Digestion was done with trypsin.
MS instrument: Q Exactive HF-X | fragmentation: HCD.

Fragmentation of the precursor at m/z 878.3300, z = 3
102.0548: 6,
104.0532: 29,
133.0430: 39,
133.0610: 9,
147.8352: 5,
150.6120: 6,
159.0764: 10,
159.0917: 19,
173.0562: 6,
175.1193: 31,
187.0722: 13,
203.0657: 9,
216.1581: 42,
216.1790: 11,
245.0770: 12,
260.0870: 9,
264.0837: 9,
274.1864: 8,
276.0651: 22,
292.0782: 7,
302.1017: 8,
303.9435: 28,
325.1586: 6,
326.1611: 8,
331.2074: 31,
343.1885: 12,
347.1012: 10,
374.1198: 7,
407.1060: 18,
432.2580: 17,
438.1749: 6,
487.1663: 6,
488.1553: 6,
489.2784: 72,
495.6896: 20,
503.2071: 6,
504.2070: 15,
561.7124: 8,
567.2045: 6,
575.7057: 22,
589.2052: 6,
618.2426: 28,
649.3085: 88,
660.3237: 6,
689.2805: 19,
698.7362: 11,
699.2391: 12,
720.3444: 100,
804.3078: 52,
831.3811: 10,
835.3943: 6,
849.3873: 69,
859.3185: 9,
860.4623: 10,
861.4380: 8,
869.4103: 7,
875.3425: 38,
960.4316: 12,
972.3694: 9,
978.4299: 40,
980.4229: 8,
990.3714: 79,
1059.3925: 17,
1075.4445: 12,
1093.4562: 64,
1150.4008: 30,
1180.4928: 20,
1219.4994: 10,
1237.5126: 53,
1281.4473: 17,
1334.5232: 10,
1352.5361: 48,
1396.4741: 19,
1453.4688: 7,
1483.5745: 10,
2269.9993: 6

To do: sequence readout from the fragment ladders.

The neutral mass calculated from the precursor m/z 878.3300 and charge 3+ is 2631.968 Da.

From the C-terminus, the y series, with water plus one proton (19.018) as its origin:
y1 175.1193: +156.1015 = R
y2 274.1864: +99.0671 = V
y3 331.2074: +57.0210 = G
y4 432.2580: +101.0506 = T
y5 489.2784: +57.0204 = G
y6 649.3085: +160.0301 = C(+57.02)
y7 720.3444: +71.0359 = A
y8 849.3873: +129.0429 = E
y9 978.4299: +129.0426 = E
y10 1093.4562: +115.0263 = D
y11 1180.4928: +87.0366 = S
y12 1237.5126: +57.0198 = G
y13 1352.5361: +115.0235 = D
y14 1483.5745: +131.0384 = M
Going from the last y ion to the whole peptide (MH+): 1149.40 = a gap, left open

b ions read from the N-terminal end; the starting point is a proton (1.007):
b2 343.1885: +342.1812 = a gap consistent with R + W
b4 618.2426: +275.0541 = a gap consistent with C(+57.02) + D
b5 689.2805: +71.0379 = A
b6 804.3078: +115.0273 = D
b7 875.3425: +71.0347 = A
b8 990.3714: +115.0289 = D
b9 1150.4008: +160.0294 = C(+57.02)
b10 1281.4473: +131.0465 = M
b11 1396.4741: +115.0268 = D

What the steps support is [342.1812 Da][275.0541 Da]ADADC[+57.0215]MDGSDEEAC[+57.0215]GTGVR; they leave the rest open.

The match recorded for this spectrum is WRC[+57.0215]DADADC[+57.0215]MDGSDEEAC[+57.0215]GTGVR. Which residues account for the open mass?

WR weighs 342.180, for the gap of 342.1812.
C[+57.0215]D weighs 275.058, for the gap of 275.0541.
The peptide's calculated mass is 2631.968 Da.

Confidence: 98%
What each peak is:
720.34  y7
649.31  y6
990.37  b8
489.28  y5
849.39  y8
1093.46  y10
1237.51  y12
804.31  b6
1352.54  y13
978.43  y9
133.04  imm(C(cam))
875.34  b7
331.21  y3
175.12  y1
1150.40  b9
104.05  imm(M)
618.24  b4
575.71  b9^2
276.07  internal-C[+57.0215]D
1180.49  y11
495.69  b8^2
1396.47  b11
689.28  b5
159.09  imm(W)
407.11  internal-DC[+57.0215]M
432.26  y4
1281.45  b10
187.07  internal-DA
699.24  b11^2+i
245.08  internal-DE
960.43  y9-H2O
1075.44  y10-H2O
343.19  b2
698.74  b11^2
159.08  internal-GT
831.38  y8-H2O
347.10  internal-C[+57.0215]DA
1334.52  y13-H2O
1219.50  y12-H2O
1483.57  y14
972.37  b8-H2O
260.09  internal-DGS
203.07  internal-SD
264.08  internal-C[+57.0215]M-CO
326.16  b2-NH3
274.19  y2
374.12  internal-DEE
292.08  internal-C[+57.0215]M
1453.47  b12
102.05  imm(E)
438.17  b7^2
325.16  y6^2
173.06  internal-DG